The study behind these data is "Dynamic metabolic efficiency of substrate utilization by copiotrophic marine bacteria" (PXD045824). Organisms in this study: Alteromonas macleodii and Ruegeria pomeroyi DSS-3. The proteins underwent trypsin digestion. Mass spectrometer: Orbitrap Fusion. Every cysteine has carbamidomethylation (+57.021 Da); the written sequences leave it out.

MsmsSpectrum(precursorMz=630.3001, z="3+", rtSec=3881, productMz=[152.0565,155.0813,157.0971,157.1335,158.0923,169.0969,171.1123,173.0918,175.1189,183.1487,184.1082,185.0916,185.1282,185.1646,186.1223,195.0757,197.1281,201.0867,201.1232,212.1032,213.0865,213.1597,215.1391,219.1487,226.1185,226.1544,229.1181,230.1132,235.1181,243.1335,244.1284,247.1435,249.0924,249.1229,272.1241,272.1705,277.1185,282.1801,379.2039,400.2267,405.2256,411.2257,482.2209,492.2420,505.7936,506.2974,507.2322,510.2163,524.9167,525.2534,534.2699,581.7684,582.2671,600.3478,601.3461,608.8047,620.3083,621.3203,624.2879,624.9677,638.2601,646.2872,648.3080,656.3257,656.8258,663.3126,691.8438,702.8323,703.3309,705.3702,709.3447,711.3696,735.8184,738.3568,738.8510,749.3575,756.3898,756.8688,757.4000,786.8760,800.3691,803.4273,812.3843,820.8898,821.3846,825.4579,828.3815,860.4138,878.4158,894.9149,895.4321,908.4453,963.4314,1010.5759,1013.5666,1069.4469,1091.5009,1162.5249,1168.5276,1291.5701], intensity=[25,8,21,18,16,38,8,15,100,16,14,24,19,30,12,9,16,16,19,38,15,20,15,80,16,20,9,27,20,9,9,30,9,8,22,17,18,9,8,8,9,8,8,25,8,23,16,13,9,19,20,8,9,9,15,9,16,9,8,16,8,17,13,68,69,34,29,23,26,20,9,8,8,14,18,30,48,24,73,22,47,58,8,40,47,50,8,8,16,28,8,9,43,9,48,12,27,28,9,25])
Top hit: QTSPALEAQYHEEMVR
Estimated confidence: 99%
Modified residues: none | Explained intensity: 30% | Bonds covered: 13 of 15 | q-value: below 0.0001 | Protein match: Transcriptional regulator, TetR family (SPOA0023, Q5LLJ5) | Precursor neutral mass: 1887.878 Da | Order not fixed by the main ion series: Q1-T2, M14-V15
Matched peaks: 175.1189 [y1] | 405.2256 [y3] | 534.2699 [y4] | 663.3126 [y5] | 800.3691 [y6] | 963.4314 [y7] | 482.2209 [y7^2] | 1091.5009 [y8] | 1162.5249 [y9] | 581.7684 [y9^2] | 1291.5701 [y10] | 646.2872 [y10^2] | 702.8323 [y11^2] | 738.3568 [y12^2] | 786.8760 [y13^2] | 524.9167 [y13^3] | 230.1132 [b2] | 158.0923 [y1-NH3] | 821.3846 [y14-H2O^2] | 212.1032 [b2-H2O] | 213.0865 [b2-NH3] | 709.3447 [b7-H2O] | 908.4453 [b9-H2O] | 282.1801 [int PAL] | 411.2257 [int PALE] | 582.2671 [y9^2 13C] | 703.3309 [y11^2 13C]